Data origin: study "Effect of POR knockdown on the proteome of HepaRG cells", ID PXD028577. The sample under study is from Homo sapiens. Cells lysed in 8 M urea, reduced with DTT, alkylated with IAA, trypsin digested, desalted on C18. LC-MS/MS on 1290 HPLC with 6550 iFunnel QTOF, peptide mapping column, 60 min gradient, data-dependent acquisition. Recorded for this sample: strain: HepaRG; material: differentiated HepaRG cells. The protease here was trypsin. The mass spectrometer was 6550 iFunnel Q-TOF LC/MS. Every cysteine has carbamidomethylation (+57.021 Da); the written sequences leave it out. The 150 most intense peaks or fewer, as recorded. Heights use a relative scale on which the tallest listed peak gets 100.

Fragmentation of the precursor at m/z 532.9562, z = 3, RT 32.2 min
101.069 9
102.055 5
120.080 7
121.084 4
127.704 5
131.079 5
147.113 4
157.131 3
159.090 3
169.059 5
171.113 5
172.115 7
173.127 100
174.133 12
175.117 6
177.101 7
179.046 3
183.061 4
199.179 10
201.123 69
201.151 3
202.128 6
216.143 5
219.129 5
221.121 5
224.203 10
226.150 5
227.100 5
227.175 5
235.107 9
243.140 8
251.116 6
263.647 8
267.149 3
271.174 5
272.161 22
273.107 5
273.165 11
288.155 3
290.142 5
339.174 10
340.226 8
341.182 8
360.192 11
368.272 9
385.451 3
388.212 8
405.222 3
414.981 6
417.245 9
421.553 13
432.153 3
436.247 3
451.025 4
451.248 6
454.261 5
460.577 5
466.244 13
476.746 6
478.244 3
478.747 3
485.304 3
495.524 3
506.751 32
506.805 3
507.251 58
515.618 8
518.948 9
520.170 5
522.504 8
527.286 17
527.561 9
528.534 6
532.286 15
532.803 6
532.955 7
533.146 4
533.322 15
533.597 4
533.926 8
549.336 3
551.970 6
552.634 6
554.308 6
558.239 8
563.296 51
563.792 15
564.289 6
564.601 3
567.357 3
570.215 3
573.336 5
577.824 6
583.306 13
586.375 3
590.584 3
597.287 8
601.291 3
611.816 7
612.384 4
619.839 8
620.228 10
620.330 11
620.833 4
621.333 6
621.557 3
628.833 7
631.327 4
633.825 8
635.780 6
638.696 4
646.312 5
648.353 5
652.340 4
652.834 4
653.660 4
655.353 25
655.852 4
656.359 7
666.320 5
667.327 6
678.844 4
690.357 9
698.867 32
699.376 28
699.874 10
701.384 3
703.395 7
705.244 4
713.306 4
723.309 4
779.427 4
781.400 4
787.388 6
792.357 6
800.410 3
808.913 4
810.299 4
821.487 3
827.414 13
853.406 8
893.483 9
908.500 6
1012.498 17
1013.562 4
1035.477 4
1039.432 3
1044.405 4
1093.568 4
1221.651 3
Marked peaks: 175.12 (y1+), 417.25 (y3+), 554.31 (y4+), 827.41 (y6+), 478.24 (y7++), 1012.50 (y8+), 506.75 (y8++), 563.30 (y9++), 619.84 (y10++), 655.35 (y11++), 698.87 (y12++), 201.12 (b2+), 288.16 (b3+), 1221.65 (y10-NH3+), 690.36 (y12-NH3++), 341.18 (b4-H2O+), 454.26 (b5-H2O+), 567.36 (b6-H2O+), 173.13 (a2+), 527.29 (precursor-NH3+++), 532.96 (precursor+++), 272.16 (int. LSA), 101.07 (Imm-Q), 102.06 (Imm-E), 202.13 (b2+ iso1), 655.85 (y11++ iso1)
Possible sequences: {"SLSALIGQCIHIER": "near certain"}
Modifications: only the fixed ones
Monoisotopic mass: 1595.8454 Da
Intensity explained: 37%
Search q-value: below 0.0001
Order not shown by the fragments: S1-L2, C9-I10, I12-E13